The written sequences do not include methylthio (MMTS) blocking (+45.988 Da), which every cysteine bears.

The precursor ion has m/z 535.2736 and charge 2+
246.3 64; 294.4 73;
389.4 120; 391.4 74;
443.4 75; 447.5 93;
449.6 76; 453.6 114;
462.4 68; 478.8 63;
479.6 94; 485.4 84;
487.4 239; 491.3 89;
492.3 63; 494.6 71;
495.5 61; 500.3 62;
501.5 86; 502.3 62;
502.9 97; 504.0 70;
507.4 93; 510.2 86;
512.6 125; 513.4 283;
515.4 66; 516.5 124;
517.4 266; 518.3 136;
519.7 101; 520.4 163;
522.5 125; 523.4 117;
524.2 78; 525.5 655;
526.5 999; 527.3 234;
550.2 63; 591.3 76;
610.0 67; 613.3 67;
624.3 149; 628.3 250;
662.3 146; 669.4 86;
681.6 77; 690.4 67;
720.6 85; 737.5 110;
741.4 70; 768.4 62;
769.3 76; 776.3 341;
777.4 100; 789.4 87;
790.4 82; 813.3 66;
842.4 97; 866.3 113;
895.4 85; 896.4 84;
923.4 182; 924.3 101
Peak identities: 294.4 y_2, 550.2 y_5, 842.4 y_7, 520.4 b_4, 591.3 b_5, 662.3 b_6, 776.3 b_7, 923.4 b_8, 526.5 p-H2O(2+), 777.4 b_7 iso1, 924.3 b_8 iso1
ID: ARYEAANFK (prob. 99%)
Modified residues: none
Error: -2.4 ppm
Bond coverage: 6 of 8
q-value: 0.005
Source protein: Proteasome subunit alpha type (BEMITA_LOCUS9081, A0A9P0AEY3)
Organism: Bemisia tabaci

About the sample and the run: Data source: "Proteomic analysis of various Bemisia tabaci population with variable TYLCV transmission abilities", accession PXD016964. This sample is of Bemisia tabaci origin. Conditions of this sample: material: whole adult insects; medium: cotton seedlings. The sample was digested using trypsin. What were the spectra measured on? LTQ Orbitrap Velos. Fragment masses are of low resolution, good to about 0.5 m/z.